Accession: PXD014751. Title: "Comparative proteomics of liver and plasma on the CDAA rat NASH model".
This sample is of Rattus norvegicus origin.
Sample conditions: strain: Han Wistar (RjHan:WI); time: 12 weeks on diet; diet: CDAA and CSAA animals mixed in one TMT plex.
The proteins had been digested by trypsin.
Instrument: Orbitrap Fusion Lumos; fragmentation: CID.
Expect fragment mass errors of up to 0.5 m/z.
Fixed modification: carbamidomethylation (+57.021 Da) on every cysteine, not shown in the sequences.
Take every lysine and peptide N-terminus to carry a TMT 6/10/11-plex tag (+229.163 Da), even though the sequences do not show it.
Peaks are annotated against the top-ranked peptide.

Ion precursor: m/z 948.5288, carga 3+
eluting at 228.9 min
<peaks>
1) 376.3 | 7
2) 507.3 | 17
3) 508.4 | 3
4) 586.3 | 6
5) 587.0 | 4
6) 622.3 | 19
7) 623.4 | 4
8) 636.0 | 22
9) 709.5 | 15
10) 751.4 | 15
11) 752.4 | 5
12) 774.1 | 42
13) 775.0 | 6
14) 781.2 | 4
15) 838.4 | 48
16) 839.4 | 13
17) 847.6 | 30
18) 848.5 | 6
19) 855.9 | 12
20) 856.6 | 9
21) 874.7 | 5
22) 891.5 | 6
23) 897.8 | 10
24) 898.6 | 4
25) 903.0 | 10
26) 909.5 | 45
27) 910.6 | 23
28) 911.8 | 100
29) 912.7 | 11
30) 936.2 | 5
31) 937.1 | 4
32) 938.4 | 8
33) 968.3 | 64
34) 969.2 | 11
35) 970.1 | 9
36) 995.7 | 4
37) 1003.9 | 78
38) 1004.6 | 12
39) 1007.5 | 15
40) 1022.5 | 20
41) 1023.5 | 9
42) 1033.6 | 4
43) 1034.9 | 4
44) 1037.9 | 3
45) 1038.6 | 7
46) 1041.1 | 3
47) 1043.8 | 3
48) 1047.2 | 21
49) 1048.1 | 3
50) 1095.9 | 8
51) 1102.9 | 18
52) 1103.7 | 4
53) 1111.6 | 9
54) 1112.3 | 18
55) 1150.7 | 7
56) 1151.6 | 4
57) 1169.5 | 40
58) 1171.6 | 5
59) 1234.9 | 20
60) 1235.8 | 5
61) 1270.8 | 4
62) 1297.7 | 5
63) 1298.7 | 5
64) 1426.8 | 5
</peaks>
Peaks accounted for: 376.3 = y1; 507.3 = y2; 508.4 = y2 13C; 586.3 = b6^2; 622.3 = y3; 623.4 = y3 13C; 636.0 = b7^2; 709.5 = b8^2; 751.4 = y4; 752.4 = y4 13C; 774.1 = b9^2; 838.4 = y5; 839.4 = y5 13C; 847.6 = b10^2; 909.5 = y6; 910.6 = y6 13C; 911.8 = b11^2; 968.3 = b12^2; 1003.9 = b13^2; 1022.5 = y7; 1023.5 = y7 13C; 1047.2 = b14^2; 1111.6 = b15^2; 1150.7 = y8; 1151.6 = y8 13C; 1169.5 = b16^2; 1171.6 = b6; 1234.9 = b17^2; 1270.8 = b7; 1297.7 = y9; 1298.7 = y9 13C; 1426.8 = y10
Sequence: IKELTQVFEFQLASEDMK, 99%
Modifications: only the fixed ones
Formula: C121[13C]12H214N25[15N]3O37S
Precursor mass error: -4.0 ppm
Share of listed intensity explained: 75%
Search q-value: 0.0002
Organism: Rattus norvegicus